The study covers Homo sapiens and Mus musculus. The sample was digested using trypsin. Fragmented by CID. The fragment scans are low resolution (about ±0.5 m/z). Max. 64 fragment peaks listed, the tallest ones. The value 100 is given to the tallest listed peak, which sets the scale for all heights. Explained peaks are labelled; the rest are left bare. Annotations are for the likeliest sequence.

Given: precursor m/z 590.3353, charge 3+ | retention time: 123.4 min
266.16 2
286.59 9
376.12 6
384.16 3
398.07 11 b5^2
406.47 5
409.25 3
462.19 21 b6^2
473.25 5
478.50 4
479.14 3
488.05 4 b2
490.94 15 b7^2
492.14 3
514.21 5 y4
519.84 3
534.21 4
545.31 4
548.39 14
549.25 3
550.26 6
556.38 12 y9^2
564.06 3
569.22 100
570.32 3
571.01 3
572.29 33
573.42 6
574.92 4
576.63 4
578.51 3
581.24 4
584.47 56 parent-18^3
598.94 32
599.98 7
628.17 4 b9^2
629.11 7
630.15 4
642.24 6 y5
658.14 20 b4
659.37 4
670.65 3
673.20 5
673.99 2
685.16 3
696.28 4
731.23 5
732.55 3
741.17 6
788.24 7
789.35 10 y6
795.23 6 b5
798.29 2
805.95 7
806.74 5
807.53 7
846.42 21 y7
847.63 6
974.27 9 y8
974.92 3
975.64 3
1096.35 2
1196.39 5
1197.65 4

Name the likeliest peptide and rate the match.
[TMT6plex]-EEGIHQGFQLLLR
Match confidence: almost certain

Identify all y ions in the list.
y4, y5, y6, y7, y8 and y9.

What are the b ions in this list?
b2, b4, b5, b6, b7 and b9.